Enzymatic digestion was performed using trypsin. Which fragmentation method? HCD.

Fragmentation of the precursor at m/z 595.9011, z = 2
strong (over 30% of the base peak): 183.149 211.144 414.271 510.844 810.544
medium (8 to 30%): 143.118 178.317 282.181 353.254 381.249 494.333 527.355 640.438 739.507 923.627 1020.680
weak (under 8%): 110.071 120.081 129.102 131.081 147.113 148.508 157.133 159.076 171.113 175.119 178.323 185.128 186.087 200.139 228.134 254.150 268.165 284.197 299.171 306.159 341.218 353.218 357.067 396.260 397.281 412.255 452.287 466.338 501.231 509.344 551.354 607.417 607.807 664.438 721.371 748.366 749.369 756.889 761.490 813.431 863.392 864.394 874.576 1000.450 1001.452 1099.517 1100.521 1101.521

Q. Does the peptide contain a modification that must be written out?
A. No.

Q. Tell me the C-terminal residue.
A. K, that is, lysine.

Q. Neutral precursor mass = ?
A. M = (m/z − 1.00728) × 2 = 1189.788 Da.

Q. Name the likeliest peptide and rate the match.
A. AVPLAVLLPGLK
Confidence: very likely
Other candidates: none

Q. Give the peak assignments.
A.
- y1, 147.113
- y4, 414.271
- y5, 527.355
- y6, 640.438
- y7, 739.507
- y8, 810.544
- y9, 923.627
- y10, 1020.680
- y10 2+, 510.844
- b2, 171.113
- b3, 268.165
- b4, 381.249
- b5, 452.287
- b6, 551.354
- b7, 664.438
- b9, 874.576
- y1-H2O, 129.102
- y4-H2O, 396.260
- a2, 143.118
- a4, 353.254
- int(LA-CO), 157.133
- int(PL-CO), 183.149
- int(LA), 185.128
- int(PL), 211.144
- int(PLA), 282.181
- int(LAV), 284.197
- int(LAVL), 397.281
- int(PLAVL), 494.333
- int(PLAVLL), 607.417
Further peaks fit a co-eluting peptide: GTLANLLVHDALEEMR/3 at m/z 594.65, with b2 159.076, y1 175.119, y2 306.159, y6 748.366, y7 863.392, y8 1000.450, y9 1099.517